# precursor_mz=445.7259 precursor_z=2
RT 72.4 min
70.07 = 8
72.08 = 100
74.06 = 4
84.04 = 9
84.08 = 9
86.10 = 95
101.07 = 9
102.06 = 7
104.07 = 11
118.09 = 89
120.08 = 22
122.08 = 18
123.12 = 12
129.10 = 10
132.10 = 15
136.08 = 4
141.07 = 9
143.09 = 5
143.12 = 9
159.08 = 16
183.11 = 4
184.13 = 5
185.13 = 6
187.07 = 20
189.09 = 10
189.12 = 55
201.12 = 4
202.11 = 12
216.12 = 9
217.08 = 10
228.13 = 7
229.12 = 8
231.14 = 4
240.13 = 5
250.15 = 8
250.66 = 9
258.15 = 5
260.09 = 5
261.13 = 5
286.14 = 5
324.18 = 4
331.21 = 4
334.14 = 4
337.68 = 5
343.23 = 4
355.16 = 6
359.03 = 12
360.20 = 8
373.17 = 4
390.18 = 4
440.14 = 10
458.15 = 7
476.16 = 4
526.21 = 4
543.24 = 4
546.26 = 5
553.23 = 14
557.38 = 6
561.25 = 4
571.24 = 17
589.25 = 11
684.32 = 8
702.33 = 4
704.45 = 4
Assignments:
y1 +V 118.09
y2 +A 189.12
b2 +SE 217.08
b5 +DGS 476.16
b6 +L 589.25
b7 +L 702.33
b5-H2O 458.15
b6-H2O 571.24
b7-H2O 684.32
a2 189.09
a6 561.25
int(SL-H2O) 183.11
int(LA) 185.13
int(SL) 201.12
int(GSL-H2O) 240.13
int(GSL) 258.15
int(DGS) 260.09
int(DGSL) 373.17
imm. V 72.08
imm. E-H2O 84.04
imm. L/I 86.10
imm. E 102.06
Putative peptide: SEDGSLLAV
Match confidence: 0.90
Could also be: SGDDTLIAV (0.05)
Modified residues: none
Formula: C37H63N9O16
Theoretical neutral mass: 889.4393 Da
Mass error: -2.3 ppm
Share of listed intensity explained: 57%
Cleavages seen: 5 of 8
Protein match: WD repeat-containing protein 75 (WDR75, Q8IWA0)
Protein positions: 507-515
Observed mass: 889.437 Da

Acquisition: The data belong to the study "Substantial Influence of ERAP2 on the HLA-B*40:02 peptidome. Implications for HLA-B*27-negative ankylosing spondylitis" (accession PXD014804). Sample origin: Homo sapiens. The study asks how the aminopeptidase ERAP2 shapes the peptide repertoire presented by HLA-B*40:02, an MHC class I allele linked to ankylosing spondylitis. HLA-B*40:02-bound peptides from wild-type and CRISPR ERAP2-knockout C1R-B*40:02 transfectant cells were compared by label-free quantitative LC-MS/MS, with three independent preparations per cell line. Recorded for this sample: strain: HMy2.C1R transfected with HLA-B*40:02; material: B lymphoblastoid cells; extract: HLA class I-bound peptides (W6/32 immunoaffinity, acid elution). Note that the peptides were measured with no protease digestion. The instrument in this experiment was Q Exactive; ions were fragmented by HCD.